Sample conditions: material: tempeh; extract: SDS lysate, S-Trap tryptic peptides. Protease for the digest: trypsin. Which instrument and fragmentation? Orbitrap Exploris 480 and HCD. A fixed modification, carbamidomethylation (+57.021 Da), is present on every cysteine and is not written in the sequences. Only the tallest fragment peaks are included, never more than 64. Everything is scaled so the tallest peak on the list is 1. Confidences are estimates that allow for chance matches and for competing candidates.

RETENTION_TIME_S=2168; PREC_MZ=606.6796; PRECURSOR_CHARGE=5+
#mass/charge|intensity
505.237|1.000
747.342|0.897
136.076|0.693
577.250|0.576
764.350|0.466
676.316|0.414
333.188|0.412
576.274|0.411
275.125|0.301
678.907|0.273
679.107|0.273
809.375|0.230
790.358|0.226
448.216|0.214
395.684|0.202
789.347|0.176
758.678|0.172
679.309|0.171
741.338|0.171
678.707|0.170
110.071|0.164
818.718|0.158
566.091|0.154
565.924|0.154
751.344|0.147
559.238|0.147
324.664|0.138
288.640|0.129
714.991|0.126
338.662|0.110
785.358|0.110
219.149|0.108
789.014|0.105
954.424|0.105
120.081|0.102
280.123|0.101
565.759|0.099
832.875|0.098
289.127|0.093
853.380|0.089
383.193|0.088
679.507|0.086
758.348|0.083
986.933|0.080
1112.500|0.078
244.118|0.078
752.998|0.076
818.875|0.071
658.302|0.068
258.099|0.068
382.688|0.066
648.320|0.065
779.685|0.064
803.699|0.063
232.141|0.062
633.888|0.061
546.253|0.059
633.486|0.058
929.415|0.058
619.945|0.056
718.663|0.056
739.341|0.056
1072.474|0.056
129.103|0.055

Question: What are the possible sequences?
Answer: HHGSTGVNPGIDTHNQQHGTTGGYAGDTGR
Certainty: 0.99
Could also be: none

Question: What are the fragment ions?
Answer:
505.237	y5
747.342	y22+++
136.076	imm Y
577.250	b6
764.350	b23+++
676.316	b7
333.188	y3
576.274	y6
275.125	b2
790.358	b8
448.216	y4
395.684	b8++
110.071	imm H
559.238	b6-H2O
288.640	y6++
714.991	y21+++
338.662	b7++
785.358	y23+++
954.424	y10
280.123	b6-H2O++
289.127	b6++
853.380	y9
383.193	int(PGID)
986.933	y19++
1112.500	y12
244.118	y5-H2O++
658.302	b7-H2O
648.320	a7
232.141	y2
929.415	y18++
619.945	y18+++
739.341	y7